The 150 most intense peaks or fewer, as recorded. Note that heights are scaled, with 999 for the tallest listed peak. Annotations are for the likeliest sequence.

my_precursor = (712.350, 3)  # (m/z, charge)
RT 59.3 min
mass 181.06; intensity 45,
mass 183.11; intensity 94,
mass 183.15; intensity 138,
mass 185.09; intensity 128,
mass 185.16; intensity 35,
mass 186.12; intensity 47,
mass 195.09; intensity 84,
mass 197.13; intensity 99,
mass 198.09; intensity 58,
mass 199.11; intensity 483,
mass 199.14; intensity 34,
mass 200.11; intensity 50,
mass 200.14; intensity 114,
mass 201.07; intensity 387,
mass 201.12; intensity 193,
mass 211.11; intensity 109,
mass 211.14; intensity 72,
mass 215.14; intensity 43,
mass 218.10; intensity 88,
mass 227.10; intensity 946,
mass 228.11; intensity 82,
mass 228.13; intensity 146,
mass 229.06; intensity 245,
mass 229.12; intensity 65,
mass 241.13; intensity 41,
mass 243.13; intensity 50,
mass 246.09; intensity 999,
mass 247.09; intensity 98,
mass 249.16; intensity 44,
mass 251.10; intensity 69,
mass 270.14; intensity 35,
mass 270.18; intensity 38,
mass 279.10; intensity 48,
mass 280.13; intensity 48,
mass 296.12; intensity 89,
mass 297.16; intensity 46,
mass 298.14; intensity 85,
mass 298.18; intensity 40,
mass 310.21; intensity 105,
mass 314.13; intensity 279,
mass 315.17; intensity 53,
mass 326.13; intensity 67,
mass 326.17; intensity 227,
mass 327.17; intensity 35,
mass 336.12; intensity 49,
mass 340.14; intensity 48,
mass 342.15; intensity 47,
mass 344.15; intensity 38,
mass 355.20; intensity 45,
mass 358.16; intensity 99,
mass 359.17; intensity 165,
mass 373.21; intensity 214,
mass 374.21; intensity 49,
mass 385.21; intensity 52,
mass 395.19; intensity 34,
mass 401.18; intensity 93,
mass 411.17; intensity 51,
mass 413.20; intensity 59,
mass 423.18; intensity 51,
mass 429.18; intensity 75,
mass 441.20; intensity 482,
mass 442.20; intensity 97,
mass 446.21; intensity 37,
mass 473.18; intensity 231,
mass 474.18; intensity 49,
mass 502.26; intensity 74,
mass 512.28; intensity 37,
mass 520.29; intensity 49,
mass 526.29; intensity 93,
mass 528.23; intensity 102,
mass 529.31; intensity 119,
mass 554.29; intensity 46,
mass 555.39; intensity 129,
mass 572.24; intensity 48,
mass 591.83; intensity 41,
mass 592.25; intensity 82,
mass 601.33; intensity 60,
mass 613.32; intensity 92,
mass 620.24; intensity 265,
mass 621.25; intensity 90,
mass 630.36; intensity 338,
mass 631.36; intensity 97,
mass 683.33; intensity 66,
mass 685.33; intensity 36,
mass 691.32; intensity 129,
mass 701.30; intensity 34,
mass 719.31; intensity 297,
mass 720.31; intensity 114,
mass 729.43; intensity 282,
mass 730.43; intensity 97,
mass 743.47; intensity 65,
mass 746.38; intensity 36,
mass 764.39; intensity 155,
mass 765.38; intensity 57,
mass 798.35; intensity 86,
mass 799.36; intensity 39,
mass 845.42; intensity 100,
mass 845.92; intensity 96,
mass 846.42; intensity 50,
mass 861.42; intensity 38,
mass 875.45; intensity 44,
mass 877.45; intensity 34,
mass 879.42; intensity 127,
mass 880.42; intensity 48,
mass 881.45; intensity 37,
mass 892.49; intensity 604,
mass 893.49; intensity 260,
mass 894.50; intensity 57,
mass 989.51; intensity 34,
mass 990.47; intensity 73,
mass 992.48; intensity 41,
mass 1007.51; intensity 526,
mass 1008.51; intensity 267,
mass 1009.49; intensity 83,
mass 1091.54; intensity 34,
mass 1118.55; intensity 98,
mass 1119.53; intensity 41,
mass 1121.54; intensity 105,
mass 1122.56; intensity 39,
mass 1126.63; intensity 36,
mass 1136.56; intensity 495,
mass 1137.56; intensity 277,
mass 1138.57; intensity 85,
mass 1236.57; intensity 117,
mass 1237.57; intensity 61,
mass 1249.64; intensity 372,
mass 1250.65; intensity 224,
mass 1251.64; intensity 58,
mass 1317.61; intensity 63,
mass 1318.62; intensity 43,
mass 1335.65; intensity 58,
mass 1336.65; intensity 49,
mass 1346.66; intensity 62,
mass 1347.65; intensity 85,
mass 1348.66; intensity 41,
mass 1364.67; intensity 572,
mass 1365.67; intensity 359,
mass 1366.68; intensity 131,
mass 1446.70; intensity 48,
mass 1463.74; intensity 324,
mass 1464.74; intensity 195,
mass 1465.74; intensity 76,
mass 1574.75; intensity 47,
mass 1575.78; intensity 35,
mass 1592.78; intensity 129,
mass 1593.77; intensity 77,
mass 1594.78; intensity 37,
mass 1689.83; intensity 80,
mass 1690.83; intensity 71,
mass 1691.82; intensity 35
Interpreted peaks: internal LS-H2O 183.11, internal SP 185.09, internal PE-CO 199.11, internal PE-CO 13C 200.11, internal NL-CO 200.14, internal LS 201.12, internal EV-H2O 211.11, internal LE-CO 215.14, a2+ 218.10, internal PE 227.10, internal PE 13C 228.11, internal NL 228.13, b2-NH3+ 229.06, internal EV 229.12, internal LE 243.13, b2+ 246.09, b2+ 13C 247.09, internal DY-CO 251.10, internal DY 279.10, internal LSP 298.18, internal EVD-H2O 326.13, internal PEV 326.17, internal PEV 13C 327.17, b3-NH3+ 342.15, internal EVD 344.15, y3-H2O+ 355.20, b3+ 359.17, y3+ 373.21, y3+ 13C 374.21, internal SPEV 413.20, b4-NH3+ 429.18, internal PEVD 441.20, internal PEVD 13C 442.20, b4+ 446.21, y4-NH3+ 512.28, internal YVTR 520.29, y4+ 529.31, y5-NH3+ 613.32, y5+ 630.36, y5+ 13C 631.36, internal PEVDLE 683.33, y6+ 729.43, y6+ 13C 730.43, y14++ 845.42, y14++ 13C 845.92, y14++ 13C2 846.42, y7-NH3+ 875.45, y7+ 892.49, y7+ 13C 893.49, y7+ 13C2 894.50, y8-H2O+ 989.51, y8+ 1007.51, y9-H2O+ 1118.55, y9-NH3+ 1119.53, y9+ 1136.56, y9+ 13C 1137.56, y9+ 13C2 1138.57, y10+ 1249.64, y10+ 13C 1250.65, y11-H2O+ 1346.66, y11-NH3+ 1347.65, y11-NH3+ 13C 1348.66, y11+ 1364.67, y11+ 13C 1365.67, y11+ 13C2 1366.68, y12-NH3+ 1446.70, y12+ 1463.74, y12+ 13C 1464.74, y12+ 13C2 1465.74, y13+ 1592.78, y13+ 13C 1593.77, y13+ 13C2 1594.78, y14+ 1689.83, y14+ 13C 1690.83
Sequences that fit:
#1 MNLSPEVDLEDYVTRPEK (99%)
Modifications: none
Calculated monoisotopic mass: 2134.0252 Da
Explained intensity: 67%
Backbone bonds with an ion: 14 of 17
Organism: Leishmania mexicana
Neutral mass: 2134.028 Da
Order taken from the database: M1-N2, P16-K18

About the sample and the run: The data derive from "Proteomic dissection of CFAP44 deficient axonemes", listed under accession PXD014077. Biological source: Leishmania mexicana MHOM/GT/2001/U1103. Promastigotes extracted with 1% octylglucoside, then 1M NaCl; flagellar skeletons purified by sucrose gradient centrifugation; FASP tryptic digestion; LC-MS/MS on Q Exactive; label-free quantitation (SINQ). Proteins were proteolysed with trypsin. Measured on Q Exactive (HCD).